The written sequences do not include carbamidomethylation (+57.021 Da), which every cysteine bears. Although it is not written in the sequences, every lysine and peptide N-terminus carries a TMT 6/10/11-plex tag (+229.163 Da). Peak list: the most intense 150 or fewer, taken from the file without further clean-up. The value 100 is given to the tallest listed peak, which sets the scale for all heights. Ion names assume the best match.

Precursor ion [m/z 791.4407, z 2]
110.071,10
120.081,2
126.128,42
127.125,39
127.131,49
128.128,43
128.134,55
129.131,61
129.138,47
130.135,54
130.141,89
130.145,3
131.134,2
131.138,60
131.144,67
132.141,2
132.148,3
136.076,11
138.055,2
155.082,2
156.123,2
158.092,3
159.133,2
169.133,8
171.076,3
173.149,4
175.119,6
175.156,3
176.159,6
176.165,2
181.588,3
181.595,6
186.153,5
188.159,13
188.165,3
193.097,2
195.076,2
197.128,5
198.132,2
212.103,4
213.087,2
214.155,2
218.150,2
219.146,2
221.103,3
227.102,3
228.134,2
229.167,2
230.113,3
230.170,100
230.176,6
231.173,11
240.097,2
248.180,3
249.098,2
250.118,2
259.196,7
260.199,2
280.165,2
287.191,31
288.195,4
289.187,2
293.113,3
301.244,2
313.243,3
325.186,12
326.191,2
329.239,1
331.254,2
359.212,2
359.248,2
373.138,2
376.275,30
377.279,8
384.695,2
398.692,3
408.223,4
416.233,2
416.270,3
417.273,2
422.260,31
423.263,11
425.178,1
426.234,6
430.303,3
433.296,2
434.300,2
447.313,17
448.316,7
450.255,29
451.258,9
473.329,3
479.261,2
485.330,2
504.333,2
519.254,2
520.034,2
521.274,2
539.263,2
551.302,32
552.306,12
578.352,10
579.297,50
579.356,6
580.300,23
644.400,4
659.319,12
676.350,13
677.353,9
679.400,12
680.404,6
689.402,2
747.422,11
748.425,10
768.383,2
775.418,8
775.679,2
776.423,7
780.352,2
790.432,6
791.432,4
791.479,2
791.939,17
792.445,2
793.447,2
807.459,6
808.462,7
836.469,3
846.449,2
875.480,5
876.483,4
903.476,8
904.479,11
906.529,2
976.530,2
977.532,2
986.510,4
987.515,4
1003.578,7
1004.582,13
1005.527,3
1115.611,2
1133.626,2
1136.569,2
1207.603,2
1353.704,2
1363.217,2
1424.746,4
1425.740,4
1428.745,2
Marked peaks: y1 (376.275), y2 (447.313), y3 (578.352), y4 (679.400), y5 (807.459), y6 (906.529), y7 (1003.578), b1 (287.191), b2 (450.255), b3 (579.297), b4 (676.350), b5 (775.418), b6 (903.476), y1-NH3 (359.248), b7-H2O (986.510), a1 (259.196), a2 (422.260), a3 (551.302), a5 (747.422), a6 (875.480), PV-CO internal (169.133), PV internal (197.128), QT-H2O internal (212.103), EP internal (227.102), VQ internal (228.134), QT internal (230.113), YE internal (293.113), PVQ internal (325.186), PVQT internal (426.234), immonium Y (136.076), cleaved tag (230.170), tag reporter (126.128), tag reporter (127.125), tag reporter (127.131), tag reporter (128.128), tag reporter (128.134), tag reporter (129.131), tag reporter (129.138), tag reporter (130.135), tag reporter (130.141), tag reporter (130.145), tag reporter (131.134), tag reporter (131.138), tag reporter (131.144), tag reporter M+1 (132.141), tag reporter M+1 (132.148), PV internal M+1 (198.132), cleaved tag M+1 (231.173), a1 M+1 (260.199), b1 M+1 (288.195), PVQ internal M+1 (326.191), y1 M+1 (377.279), a2 M+1 (423.263), y2 M+1 (448.316), b2 M+1 (451.258), a3 M+1 (552.306), y3 M+1 (579.356), b3 M+1 (580.300), b4 M+1 (677.353), y4 M+1 (680.404), a5 M+1 (748.425), b5 M+1 (776.423), a6 M+1 (876.483), b7-H2O M+1 (987.515)
Putative IDs:
#1 GYEPVQTMAK - 99%
Modifications: only the fixed ones; Error: +1.9 ppm; Matched intensity: 81%; Bond coverage: 9 of 9; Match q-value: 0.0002; Neutral mass: 1580.867 Da; Order not fixed by the main ion series: none

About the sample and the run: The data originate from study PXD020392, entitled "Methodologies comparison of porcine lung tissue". The sample under study is from Sus scrofa domesticus. Experimental condition: material: lung tissue; tmt mix: control and hydrogen sulfide inhalation lung samples; fraction: fraction 4. The protease used was trypsin. Mass spectrometer: Orbitrap Fusion Lumos. Fragmentation method: HCD.